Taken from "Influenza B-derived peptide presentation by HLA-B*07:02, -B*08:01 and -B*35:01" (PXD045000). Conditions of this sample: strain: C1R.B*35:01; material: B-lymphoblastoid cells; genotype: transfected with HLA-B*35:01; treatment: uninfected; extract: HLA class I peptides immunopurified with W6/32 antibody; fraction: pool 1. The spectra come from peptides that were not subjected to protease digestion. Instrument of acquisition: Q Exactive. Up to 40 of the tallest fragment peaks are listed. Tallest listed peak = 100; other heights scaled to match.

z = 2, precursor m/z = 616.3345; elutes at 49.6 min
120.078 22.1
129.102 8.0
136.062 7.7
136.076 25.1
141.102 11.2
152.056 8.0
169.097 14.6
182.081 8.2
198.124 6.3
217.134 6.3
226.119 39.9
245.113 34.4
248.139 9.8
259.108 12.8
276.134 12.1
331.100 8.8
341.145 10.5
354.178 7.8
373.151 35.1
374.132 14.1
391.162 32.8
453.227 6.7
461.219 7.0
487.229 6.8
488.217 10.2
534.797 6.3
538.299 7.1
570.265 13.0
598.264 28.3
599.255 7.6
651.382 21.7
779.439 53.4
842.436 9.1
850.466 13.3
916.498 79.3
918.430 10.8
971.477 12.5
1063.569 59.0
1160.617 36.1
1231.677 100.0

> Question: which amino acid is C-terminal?
Y = tyrosine.

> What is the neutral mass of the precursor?
Using (m/z − 1.00728) × 2, the mass is 1230.654 Da.

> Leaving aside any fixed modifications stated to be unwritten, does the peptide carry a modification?
No reportable modification.

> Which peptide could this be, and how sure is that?
1) APFHQLRISY - high, 99%

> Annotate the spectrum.
136.076: immonium Y, 141.102: a2, 169.097: b2, 182.081: y1, 453.227: b4, 538.299: y4, 651.382: y5, 779.439: y6, 850.466: b7, 916.498: y7, 1063.569: y8, 1160.617: y9

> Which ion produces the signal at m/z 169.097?
It is b2 at m/z 169.097: the first 2 residues (AP), charge 1+.